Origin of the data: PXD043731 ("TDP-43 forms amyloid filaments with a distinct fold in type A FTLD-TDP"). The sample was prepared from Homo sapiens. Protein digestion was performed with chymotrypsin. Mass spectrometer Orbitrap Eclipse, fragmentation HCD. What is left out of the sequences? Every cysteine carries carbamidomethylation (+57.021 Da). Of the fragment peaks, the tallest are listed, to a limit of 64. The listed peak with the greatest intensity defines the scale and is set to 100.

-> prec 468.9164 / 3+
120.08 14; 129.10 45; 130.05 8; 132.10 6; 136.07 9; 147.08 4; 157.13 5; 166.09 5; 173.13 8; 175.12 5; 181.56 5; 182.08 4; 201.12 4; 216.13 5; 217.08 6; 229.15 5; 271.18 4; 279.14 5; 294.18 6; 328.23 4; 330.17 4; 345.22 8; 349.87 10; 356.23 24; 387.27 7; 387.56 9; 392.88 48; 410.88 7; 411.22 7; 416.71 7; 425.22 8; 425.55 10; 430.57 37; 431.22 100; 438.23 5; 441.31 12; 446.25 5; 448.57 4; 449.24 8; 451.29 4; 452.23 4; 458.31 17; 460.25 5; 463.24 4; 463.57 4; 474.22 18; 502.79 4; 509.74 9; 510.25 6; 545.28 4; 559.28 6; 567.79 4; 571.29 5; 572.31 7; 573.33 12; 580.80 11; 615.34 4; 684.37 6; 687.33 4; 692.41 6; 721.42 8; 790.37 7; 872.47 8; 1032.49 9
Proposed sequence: DERRFQDAVRL
Confidence: 99%
Monoisotopic mass: 1403.7270 Da; Mass error: +0.3 ppm; Backbone bonds with an ion: 9 of 10; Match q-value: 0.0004; Protein: ATP-dependent 6-phosphofructokinase, platelet type (PFKP, Q01813); Location: 372-382; Measured neutral mass: 1403.727 Da; Termini: one end was not made by the enzyme
Identified fragments: 430.57 -> y10(3+), 474.22 -> b7(2+), 458.31 -> y4, 120.08 -> immonium F, 573.33 -> y5, 509.74 -> b8(2+), 387.56 -> y9(3+), 416.71 -> b6(2+), 387.27 -> y3, 132.10 -> y1, 684.37 -> y6-NH3, 559.28 -> b9(2+), 217.08 -> a2, 279.14 -> b4(2+), 271.18 -> y2-NH3, 502.79 -> y8(2+)